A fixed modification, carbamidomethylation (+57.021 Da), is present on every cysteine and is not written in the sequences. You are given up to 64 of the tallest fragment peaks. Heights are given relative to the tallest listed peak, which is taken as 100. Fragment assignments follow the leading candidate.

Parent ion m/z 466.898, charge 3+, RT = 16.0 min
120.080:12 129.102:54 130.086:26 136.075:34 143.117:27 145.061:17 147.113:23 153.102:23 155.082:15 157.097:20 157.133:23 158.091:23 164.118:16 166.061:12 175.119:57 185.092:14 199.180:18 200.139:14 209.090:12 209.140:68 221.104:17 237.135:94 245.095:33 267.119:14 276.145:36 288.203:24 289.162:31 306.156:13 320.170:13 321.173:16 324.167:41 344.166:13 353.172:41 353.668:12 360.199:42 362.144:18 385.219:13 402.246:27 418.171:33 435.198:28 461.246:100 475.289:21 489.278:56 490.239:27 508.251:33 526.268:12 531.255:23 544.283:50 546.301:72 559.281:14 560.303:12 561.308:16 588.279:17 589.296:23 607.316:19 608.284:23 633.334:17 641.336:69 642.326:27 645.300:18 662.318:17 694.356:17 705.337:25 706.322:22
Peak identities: y1 = 175.12, y3 = 289.16, y4 = 360.20, y5 = 461.25, y6 = 608.28, y7 = 705.34, y7^2 = 353.17, b2 = 237.14, b3 = 324.17, b5 = 508.25, b6 = 607.32, b7 = 694.36, y1-NH3 = 158.09, y6-CH4SO = 544.28, y7-CH4SO = 641.34, y7-CH4SO^2 = 321.17, y7-H2O^2 = 344.17, b3-H2O = 306.16, b5-H2O = 490.24, a2 = 209.14
Sequences that fit:
  HVSPSVSPM(ox)TAGGR	0.99
Modified residues: oxidation on M9
Monoisotopic mass: 1397.6721 Da
Bond coverage: 10 of 13
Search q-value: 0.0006
Neutral mass: 1397.672 Da
Order not shown by the fragments: H1-V2, P4-S5

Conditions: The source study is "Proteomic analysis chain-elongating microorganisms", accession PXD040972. Cell pellets lysed by bead beating in TEAB/NaDOC/B-PER, TCA precipitation, reduction, alkylation, trypsin digestion, HLB SPE; nanoLC C18 (EASY-nLC 1200) with Q Exactive Plus Orbitrap, DDA top 10, label-free quantification. The sample: organism: Clostridium kluyveri-dominated enrichment culture; material: cell pellet; medium: mineral medium. Enzyme used for proteolysis: trypsin. Dissociation method: HCD.